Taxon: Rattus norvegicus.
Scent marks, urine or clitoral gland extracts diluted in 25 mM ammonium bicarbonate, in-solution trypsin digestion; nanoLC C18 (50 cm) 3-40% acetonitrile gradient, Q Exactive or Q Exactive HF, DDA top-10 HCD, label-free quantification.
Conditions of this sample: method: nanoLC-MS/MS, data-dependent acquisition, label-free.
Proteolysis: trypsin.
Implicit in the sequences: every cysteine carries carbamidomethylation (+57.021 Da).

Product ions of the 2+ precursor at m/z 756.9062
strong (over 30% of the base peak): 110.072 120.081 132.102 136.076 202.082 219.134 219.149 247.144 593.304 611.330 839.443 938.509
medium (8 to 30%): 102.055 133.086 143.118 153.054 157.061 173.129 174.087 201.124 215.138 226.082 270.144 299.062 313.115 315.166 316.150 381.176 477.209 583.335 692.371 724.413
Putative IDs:
#1 VFVQHIDVLENSL	almost certain, 99%
Modifications: none; Elemental formula: C69H109N17O21; Theoretical neutral mass: 1511.7984 Da; Backbone bonds with an ion: 7 of 12; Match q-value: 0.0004; Precursor neutral mass: 1511.798 Da; Residues whose order the peaks leave open: V1-F2, V3-H5, L9-N11
Fragment matches:
- 102.055: imm E
- 110.072: imm H
- 120.081: imm F
- 132.102: y1
- 174.087: internal NS-CO
- 201.124: y2-H2O
- 202.082: internal NS
- 219.134: y2
- 219.149: a2
- 247.144: b2
- 315.166: y3-H2O
- 316.150: y3-NH3
- 583.335: a5
- 611.330: b5
- 724.413: b6
- 839.443: b7
- 938.509: b8